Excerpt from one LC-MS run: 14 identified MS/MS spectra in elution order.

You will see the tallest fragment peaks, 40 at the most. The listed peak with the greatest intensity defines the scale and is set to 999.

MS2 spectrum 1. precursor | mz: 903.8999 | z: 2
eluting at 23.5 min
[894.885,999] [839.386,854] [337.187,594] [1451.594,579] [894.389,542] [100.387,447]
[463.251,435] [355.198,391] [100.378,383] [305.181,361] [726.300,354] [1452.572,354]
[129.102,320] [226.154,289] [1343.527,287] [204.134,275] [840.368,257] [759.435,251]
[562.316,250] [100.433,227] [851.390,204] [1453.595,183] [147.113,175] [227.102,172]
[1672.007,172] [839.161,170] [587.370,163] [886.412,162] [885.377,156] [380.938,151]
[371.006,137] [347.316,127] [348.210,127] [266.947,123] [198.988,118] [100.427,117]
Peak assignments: y1 (147.113) | y2 (204.134) | y3 (305.181) | y5 (463.251) | y6 (562.316) | y8 (851.390) | y14 (1451.594) | y14^2 (726.300) | b2 (226.154) | b3 (355.198) | b8 (840.368) | b12 (1343.527) | y1-H2O (129.102) | b3-H2O (337.187) | prec-H2O^2 (894.389) | prec-NH3^2 (894.885) | internal PE (227.102)
Assignment: KPEPSADDDC[Carbamidomethyl]EVGTTGK at M+1 (99%)
Modified residues: carbamidomethylation on C10; Molecular formula: C72H116N20O32S; Calculated mass: 1804.7785 Da; From protein: Anamorsin homolog (Mp_5g14280, A0AAF6BI97); Residues: 244-260; Species: Marchantia polymorpha; Order not fixed by the main ion series: K1-P2, P4-D8, C10-E11, G13-T14

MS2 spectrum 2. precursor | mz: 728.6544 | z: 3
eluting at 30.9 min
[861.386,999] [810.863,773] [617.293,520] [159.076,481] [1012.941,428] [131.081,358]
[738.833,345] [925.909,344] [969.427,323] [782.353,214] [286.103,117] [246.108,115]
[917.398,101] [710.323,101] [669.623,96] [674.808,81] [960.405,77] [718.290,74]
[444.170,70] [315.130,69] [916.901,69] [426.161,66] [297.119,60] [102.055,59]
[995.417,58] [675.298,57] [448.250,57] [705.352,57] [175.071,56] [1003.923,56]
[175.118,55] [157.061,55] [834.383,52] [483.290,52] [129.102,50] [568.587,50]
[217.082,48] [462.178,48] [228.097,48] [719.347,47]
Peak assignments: y1 (175.118) | y4 (448.250) | y7 (705.352) | y12^2 (617.293) | y13^2 (674.808) | y14^2 (710.323) | y15^2 (738.833) | y16^2 (782.353) | y17^2 (810.863) | y18^2 (861.386) | y19^2 (925.909) | y20^2 (969.427) | y21^2 (1012.941) | b2 (159.076) | b3 (246.108) | b5 (462.178) | y19-H2O^2 (916.901) | y19-NH3^2 (917.398) | y21-H2O^2 (1003.923) | b3-H2O (228.097) | b4-H2O (315.130) | b5-H2O (444.170) | a2 (131.081) | internal SS-H2O (157.061) | internal SS (175.071) | internal SE (217.082) | imm. E (102.055)
Assignment: SASSETGSGADGARDEAGEVSSR at M+1 (99%)
Modified residues: none; Molecular formula: C82H135N29O41; Calculated mass: 2181.9370 Da; From protein: Uncharacterized protein (Mp_5g18740, A0AAF6BJU9); Residues: 232-254; Species: Marchantia polymorpha; Order not fixed by the main ion series: S1-A2, G12-E16, A17-E19, V20-S22

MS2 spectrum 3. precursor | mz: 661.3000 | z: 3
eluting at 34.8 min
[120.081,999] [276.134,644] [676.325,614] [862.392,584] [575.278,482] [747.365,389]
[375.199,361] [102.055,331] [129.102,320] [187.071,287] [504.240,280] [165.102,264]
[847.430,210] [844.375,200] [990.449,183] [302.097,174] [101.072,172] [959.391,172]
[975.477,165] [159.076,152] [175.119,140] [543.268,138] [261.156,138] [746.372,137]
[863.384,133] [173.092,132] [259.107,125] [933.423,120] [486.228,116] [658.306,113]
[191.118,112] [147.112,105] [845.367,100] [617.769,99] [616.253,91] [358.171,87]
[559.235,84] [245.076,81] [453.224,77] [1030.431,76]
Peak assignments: y1 (147.112) | y2 (261.156) | y4 (504.240) | y5 (575.278) | y6 (676.325) | b2 (276.134) | b3 (375.199) | b6 (747.365) | b7 (862.392) | b8 (933.423) | b9 (990.449) | b11^2 (617.769) | y1-H2O (129.102) | y4-H2O (486.228) | y10-H2O (1030.431) | b2-NH3 (259.107) | b3-NH3 (358.171) | b7-H2O (844.375) | b7-NH3 (845.367) | internal DA-CO (159.076) | internal AT (173.092) | internal DA (187.071) | internal ED (245.076) | internal DDA (302.097) | imm. Q (101.072) | imm. E (102.055) | imm. F (120.081)
Assignment: FQVKEDDAGEDATAENNK at M+1 (99%)
Modified residues: none; Molecular formula: C81H125N23O35; Calculated mass: 1979.8708 Da; From protein: signal peptidase I (AXG93_2685s1000, A0A176WMG3); Residues: 200-217; Species: Marchantia polymorpha; Order not fixed by the main ion series: F1-Q2, K4-D6, E10-D11, E15-N16

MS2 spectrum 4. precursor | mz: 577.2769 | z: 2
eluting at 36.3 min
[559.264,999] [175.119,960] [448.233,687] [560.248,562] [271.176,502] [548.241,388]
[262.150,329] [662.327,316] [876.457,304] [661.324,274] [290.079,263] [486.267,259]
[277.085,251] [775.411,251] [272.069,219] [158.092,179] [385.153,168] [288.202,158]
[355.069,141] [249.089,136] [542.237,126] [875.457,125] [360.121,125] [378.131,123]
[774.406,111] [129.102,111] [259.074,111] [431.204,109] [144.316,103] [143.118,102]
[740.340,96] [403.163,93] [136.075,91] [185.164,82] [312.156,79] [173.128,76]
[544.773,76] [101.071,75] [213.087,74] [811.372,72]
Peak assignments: y1 (175.119) | y2 (262.150) | y5 (548.241) | y7 (774.406) | y8 (875.457) | b2 (277.085) | b3 (378.131) | b6 (661.324) | y1-NH3 (158.092) | b2-CH4SO (213.087) | b2-H2O (259.074) | b3-H2O (360.121) | a2 (249.089) | b6 isotope (662.327) | y7 isotope (775.411) | y8 isotope (876.457)
Assignment: M[Oxidation]ETLLGNDSR at M+2 (99%)
Modified residues: oxidation on M1; Molecular formula: C45H78N14O19S; Calculated mass: 1150.5288 Da; Order not fixed by the main ion series: M1-E2, N7-D8

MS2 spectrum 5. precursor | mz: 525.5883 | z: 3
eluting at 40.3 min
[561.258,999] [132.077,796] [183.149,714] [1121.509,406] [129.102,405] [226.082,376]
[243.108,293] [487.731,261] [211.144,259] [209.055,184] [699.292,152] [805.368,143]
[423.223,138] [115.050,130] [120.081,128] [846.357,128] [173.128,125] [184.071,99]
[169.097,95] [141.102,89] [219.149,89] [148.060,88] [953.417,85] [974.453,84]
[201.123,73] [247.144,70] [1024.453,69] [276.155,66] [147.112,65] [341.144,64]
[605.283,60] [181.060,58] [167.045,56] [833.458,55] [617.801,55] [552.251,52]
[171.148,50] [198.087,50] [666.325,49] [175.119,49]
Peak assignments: y1 (148.060) | y2 (276.155) | y3 (423.223) | y8 (953.417) | y9 (1024.453) | y10 (1121.509) | y10^2 (561.258) | y11^2 (617.801) | y12^2 (666.325) | b2 (243.108) | y10-H2O^2 (552.251) | b2-NH3 (226.082) | internal PAGD (341.144) | imm. F (120.081)
Assignment: NQPIPAGDKDDFKE at M+1 (99%)
Modified residues: none; Molecular formula: C68H104N18O25; Calculated mass: 1572.7420 Da; From protein: Uncharacterized protein (AXG93_230s1070, A0A176WQ62); Residues: 471-484; Species: Marchantia polymorpha; Order not fixed by the main ion series: N1-Q2, G7-D11

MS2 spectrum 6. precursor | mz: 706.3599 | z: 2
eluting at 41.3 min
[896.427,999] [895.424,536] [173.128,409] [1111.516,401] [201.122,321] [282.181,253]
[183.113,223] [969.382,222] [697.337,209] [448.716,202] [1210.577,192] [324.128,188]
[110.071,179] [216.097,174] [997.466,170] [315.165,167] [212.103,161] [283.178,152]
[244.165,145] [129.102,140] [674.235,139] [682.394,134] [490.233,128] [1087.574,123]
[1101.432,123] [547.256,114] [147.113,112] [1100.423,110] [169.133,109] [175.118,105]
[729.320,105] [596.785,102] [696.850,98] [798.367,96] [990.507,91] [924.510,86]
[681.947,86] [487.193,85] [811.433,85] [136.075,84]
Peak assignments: y1 (147.113) | y2 (244.165) | y7 (682.394) | y8 (811.433) | y9 (924.510) | y10 (1087.574) | b3 (324.128) | b4 (487.193) | b6 (729.320) | y1-H2O (129.102) | prec-H2O^2 (696.850) | prec-NH3^2 (697.337) | imm. H (110.071) | imm. Y (136.075)
Assignment: DAHYIEPGVANPK at M+1 (90%)
Modified residues: none; Molecular formula: C63H95N17O20; Calculated mass: 1409.6939 Da; From protein: Dicer-like protein 4 (Mp_7g11720, A0AAF6BYI6); Residues: 334-346; Species: Marchantia polymorpha; Order not fixed by the main ion series: D1-H3, P7-N11

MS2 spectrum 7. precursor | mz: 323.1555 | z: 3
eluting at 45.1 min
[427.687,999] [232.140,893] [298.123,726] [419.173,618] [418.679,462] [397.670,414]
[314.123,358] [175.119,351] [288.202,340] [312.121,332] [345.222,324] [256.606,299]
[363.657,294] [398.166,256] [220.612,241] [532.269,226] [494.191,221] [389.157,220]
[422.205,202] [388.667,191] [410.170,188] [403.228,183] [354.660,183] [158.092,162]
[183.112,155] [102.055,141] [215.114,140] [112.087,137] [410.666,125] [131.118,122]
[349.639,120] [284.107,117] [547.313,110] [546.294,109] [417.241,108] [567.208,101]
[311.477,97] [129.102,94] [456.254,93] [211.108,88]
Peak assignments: y1 (175.119) | y2 (232.140) | y3 (345.222) | y5^2 (314.123) | y6^2 (363.657) | y7^2 (427.687) | b4 (494.191) | y1-NH3 (158.092) | y2-NH3 (215.114) | y4-H2O (456.254) | y7-H2O^2 (418.679) | y7-NH3^2 (419.173) | imm. E (102.055) | imm. R-NH3 (112.087)
Assignment: LQVDEIGR + a calcium ion in place of two protons (+37.947 Da) (site open) (90%)
From protein: ATP synthase subunit alpha, mitochondrial (ATPA, P26854); Residues: 24-31; Species: Marchantia polymorpha

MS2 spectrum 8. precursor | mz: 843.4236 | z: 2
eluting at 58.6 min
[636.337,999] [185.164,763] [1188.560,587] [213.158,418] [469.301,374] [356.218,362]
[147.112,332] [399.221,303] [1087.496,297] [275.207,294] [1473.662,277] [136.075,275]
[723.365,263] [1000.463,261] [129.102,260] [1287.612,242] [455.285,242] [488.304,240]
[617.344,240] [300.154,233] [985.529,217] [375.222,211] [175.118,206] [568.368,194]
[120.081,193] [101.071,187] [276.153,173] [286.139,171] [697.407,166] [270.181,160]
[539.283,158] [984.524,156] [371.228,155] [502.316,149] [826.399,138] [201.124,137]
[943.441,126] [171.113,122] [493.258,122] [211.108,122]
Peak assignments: y1 (147.112) | y2 (275.207) | y4 (539.283) | y5 (636.337) | y6 (723.365) | y8 (943.441) | y9 (1000.463) | y10 (1087.496) | y11 (1188.560) | y12 (1287.612) | y14 (1473.662) | b2 (213.158) | b3 (270.181) | b4 (399.221) | y1-H2O (129.102) | a2 (185.164) | a4 (371.228) | internal IG (171.113) | internal VT (201.124) | internal GEV (286.139) | internal IGE (300.154) | imm. Y (136.075)
Assignment: VIGEVTSGGYSPC[Trioxidation]LKK (85%)
Modified residues: trioxidation on C13; Molecular formula: C72H120N18O26S; Calculated mass: 1684.8342 Da; From protein: Aminomethyltransferase, mitochondrial (AXG93_1474s1190, A0A176WBQ4); Residues: 775-790; Species: Marchantia polymorpha; Order not fixed by the main ion series: V1-I2, G9-Y10, C13-L14

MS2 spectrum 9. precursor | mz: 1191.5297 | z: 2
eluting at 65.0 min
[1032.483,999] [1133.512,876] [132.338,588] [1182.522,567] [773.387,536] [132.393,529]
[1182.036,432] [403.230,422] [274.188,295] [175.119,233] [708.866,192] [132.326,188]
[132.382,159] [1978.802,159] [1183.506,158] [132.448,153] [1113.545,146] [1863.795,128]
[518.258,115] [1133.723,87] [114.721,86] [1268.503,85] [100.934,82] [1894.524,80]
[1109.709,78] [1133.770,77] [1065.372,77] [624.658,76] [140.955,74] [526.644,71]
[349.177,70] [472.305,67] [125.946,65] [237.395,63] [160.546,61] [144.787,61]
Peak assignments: y1 (175.119) | y2 (274.188) | y3 (403.230) | y4 (518.258) | y10 (1113.545) | y12^2 (708.866) | y13^2 (773.387) | y19^2 (1032.483) | y21^2 (1133.512) | b12 (1268.503) | b18 (1863.795) | b19 (1978.802) | prec-H2O^2 (1182.036) | prec-NH3^2 (1182.522)
Assignment: DSDSSTAGDEFRPAGLQEDEVR at M+1 (90%)
Modified residues: none; Molecular formula: C96H149N29O42; Calculated mass: 2380.0415 Da; Order not fixed by the main ion series: S2-D3, S4-D9, F11-R12, P13-E18

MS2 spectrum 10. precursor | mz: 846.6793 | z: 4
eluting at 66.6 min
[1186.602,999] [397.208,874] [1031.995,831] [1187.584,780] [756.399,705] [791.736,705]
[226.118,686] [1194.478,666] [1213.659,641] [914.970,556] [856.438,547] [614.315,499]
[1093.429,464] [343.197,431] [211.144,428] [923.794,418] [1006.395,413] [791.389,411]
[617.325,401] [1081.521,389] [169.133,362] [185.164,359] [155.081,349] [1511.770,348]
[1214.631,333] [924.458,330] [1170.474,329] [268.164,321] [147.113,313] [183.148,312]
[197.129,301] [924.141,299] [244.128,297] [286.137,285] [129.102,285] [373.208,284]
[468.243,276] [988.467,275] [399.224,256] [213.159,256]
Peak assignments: y1 (147.113) | y3 (373.208) | y7 (856.438) | y10 (1214.631) | y13 (1511.770) | y13^2 (756.399) | y16^2 (914.970) | y17^2 (988.467) | y18^2 (1031.995) | y19^2 (1081.521) | y21^2 (1186.602) | y21^3 (791.389) | b3 (244.128) | b4 (343.197) | b7 (614.315) | y1-H2O (129.102) | b2-H2O (155.081) | b3-H2O (226.118) | internal PV-CO (169.133) | internal PI-CO (183.148) | internal IV-CO (185.164) | internal PV (197.129) | internal PI (211.144) | internal IV (213.159) | internal APV (268.164) | internal PVAE (397.208)
Assignment: ATAVEAAPVAEPIVSM[Oxidation]STEPTVETKPEEKPEK at M+2 (90%)
Modified residues: oxidation on M16; Molecular formula: C146H241N35O54S; Calculated mass: 3380.6909 Da; From protein: H15 domain-containing protein (AXG93_1855s1010, A0A176VLP1); Residues: 2-33; Species: Marchantia polymorpha; Order not fixed by the main ion series: A1-A3, E5-A7, P8-E11, P12-I13, S17-E19, P20-V22, E23-K25, P26-K29, P30-E31

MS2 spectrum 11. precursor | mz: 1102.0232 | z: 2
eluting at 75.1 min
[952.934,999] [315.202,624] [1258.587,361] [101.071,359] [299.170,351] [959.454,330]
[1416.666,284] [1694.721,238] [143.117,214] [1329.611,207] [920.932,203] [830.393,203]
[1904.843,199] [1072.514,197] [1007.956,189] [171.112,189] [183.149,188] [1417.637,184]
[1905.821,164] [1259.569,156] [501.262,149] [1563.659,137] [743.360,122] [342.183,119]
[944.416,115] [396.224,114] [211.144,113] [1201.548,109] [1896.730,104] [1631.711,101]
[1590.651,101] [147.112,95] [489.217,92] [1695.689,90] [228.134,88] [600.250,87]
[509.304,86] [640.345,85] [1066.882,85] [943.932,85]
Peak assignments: y1 (147.112) | y3 (315.202) | y5 (501.262) | y8 (743.360) | y9 (830.393) | y10 (959.454) | y11 (1072.514) | y12 (1201.548) | y13 (1258.587) | y14 (1329.611) | y15 (1416.666) | y16 (1563.659) | y17 (1694.721) | y19 (1904.843) | y19^2 (952.934) | b2 (171.112) | b3 (299.170) | b4 (396.224) | b5 (509.304) | b6 (640.345) | b16 (1631.711) | y19-CH4SO^2 (920.932) | y19-H2O^2 (943.932) | y19-NH3^2 (944.416) | y20-H2O^2 (1007.956) | a2 (143.117) | internal PI-CO (183.149) | internal PI (211.144) | internal PIM (342.183) | internal PIMM[Oxidation] (489.217) | imm. Q (101.071)
Assignment: GIQPIMM[Oxidation]SAGELESGNAGEPAK (99%)
Modified residues: oxidation on M7; Molecular formula: C91H151N25O34S2; Calculated mass: 2202.0297 Da; Peptide ends: one end was not made by the enzyme; Order not fixed by the main ion series: G1-I2, G15-N16, G18-E19, P20-A21

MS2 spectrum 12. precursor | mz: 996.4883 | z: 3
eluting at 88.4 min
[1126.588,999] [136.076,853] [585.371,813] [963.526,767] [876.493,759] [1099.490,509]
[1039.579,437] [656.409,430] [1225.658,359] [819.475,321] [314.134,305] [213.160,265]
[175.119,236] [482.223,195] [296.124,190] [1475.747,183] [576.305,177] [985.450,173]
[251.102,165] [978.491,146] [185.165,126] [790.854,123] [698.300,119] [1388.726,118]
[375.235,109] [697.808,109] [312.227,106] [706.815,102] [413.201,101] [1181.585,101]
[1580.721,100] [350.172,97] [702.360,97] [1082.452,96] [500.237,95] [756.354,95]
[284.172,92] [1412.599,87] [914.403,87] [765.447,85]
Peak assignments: y1 (175.119) | y3 (375.235) | y5 (585.371) | y6 (656.409) | y7 (819.475) | y8 (876.493) | y9 (963.526) | y10 (1126.588) | y11 (1225.658) | y12 (1388.726) | y13 (1475.747) | b2 (213.160) | b3 (312.227) | b8 (914.403) | b9 (985.450) | b10 (1099.490) | a2 (185.165) | internal SY (251.102) | internal PTD-H2O (296.124) | internal PTD (314.134) | internal VSY (350.172) | internal PTDV (413.201) | internal PTDVS (500.237) | imm. Y (136.076)
Assignment: LVVEDQDDANPTDVSYVYSGYAPLSIR at M+1 (99%)
Modified residues: none; Molecular formula: C132H200N32O47; Calculated mass: 2985.4244 Da; From protein: SM/Sec1-family protein (Mp_4g15500, A0AAF6BA78); Residues: 466-492; Species: Marchantia polymorpha; Order not fixed by the main ion series: L1-V2, E4-D8, P11-V14, P23-L24, S25-I26

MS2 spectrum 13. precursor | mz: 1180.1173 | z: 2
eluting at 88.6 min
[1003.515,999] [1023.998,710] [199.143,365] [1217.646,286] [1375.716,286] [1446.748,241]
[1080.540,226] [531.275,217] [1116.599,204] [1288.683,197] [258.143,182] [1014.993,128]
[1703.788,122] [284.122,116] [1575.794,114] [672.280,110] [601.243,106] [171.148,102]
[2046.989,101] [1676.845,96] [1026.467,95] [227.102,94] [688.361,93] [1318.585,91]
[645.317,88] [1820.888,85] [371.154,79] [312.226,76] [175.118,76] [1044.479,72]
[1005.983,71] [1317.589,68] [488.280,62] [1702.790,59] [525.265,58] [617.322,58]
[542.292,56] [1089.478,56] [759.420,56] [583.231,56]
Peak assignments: y1 (175.118) | y4 (488.280) | y5 (617.322) | y6 (688.361) | y9 (1003.515) | y10 (1116.599) | y11 (1217.646) | y12 (1288.683) | y13 (1375.716) | y14 (1446.748) | y15 (1575.794) | y16 (1676.845) | y18 (1820.888) | y20 (2046.989) | y20^2 (1023.998) | y21^2 (1080.540) | b2 (199.143) | b3 (312.226) | y20-H2O^2 (1014.993) | a2 (171.148) | internal PE (227.102) | internal PEG (284.122) | internal PEGS (371.154) | internal PEGSTE (601.243)
Assignment: VVLPEGSTEASATLPFAAEEALR at M+1 (99%)
Modified residues: none; Molecular formula: C104H168N26O36; Calculated mass: 2357.2115 Da; From protein: Dolichyl-diphosphooligosaccharide--protein glycosyltransferase subunit 1 (AXG93_4476s1080, A0A176W6K3); Residues: 374-396; Species: Marchantia polymorpha; Order not fixed by the main ion series: P4-E5, G6-S7, P15-A17, E20-L22

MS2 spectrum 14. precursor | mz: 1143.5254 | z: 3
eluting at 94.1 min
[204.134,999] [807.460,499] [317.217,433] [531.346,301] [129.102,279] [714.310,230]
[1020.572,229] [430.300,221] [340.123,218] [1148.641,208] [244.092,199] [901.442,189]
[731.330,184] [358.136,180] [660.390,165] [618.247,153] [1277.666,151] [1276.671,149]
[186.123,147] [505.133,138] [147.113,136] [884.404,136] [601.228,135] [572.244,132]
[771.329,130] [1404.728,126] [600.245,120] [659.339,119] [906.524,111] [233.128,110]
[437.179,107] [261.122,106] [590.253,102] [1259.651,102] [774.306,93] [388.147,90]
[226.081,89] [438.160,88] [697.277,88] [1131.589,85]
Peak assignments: y1 (147.113) | y2 (204.134) | y3 (317.217) | y4 (430.300) | y5 (531.346) | y6 (660.390) | y7 (807.460) | y8 (906.524) | y9 (1020.572) | y10 (1148.641) | y11 (1276.671) | y12 (1404.728) | b2 (244.092) | b3 (358.136) | b5 (618.247) | b6 (731.330) | b8 (901.442) | y1-H2O (129.102) | y2-H2O (186.123) | y10-NH3 (1131.589) | y11-NH3 (1259.651) | b2-H2O (226.081) | b3-H2O (340.123) | b4-H2O (437.179) | b4-NH3 (438.160) | b5-H2O (600.245) | b5-NH3 (601.228) | b6-NH3 (714.310) | b7-NH3 (771.329) | b8-NH3 (884.404) | a5 (590.253) | internal PY-CO (233.128) | internal PY (261.122) | internal GTND (388.147) | internal DC[Carbamidomethyl]ND (505.133) | internal PYLGID (659.339) | y11 isotope (1277.666)
Assignment: ENNPYLGIDC[Carbamidomethyl]NDVGTNDMQQQNVFETLIGK at M+2 (90%)
Modified residues: carbamidomethylation on C10; Molecular formula: C144H224N40O53S2; Calculated mass: 3425.5504 Da; From protein: T-complex protein 1 subunit epsilon (AXG93_392s1240, A0A176WSJ9); Residues: 480-509; Species: Marchantia polymorpha; Order not fixed by the main ion series: E1-N2, P4-Y5, G7-I8, D9-M18

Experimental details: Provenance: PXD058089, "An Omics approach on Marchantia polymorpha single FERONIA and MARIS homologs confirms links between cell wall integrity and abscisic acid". The sample is from Marchantia polymorpha. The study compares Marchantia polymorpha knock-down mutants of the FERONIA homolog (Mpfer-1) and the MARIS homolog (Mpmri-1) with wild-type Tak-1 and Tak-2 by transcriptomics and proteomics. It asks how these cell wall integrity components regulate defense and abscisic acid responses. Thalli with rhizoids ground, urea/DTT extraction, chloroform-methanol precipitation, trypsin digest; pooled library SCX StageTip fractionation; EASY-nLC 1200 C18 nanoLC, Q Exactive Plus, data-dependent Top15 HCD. Sample conditions: run type: fraction series; material: thallus with rhizoids; pooled conditions: Tak-1, Tak-2, Mpfer-1, Mpmri-1; extract: strong cation exchange fractionation; fraction: SCX fraction 5. The digestion used trypsin. Recorded with HCD fragmentation (instrument: Q Exactive Plus).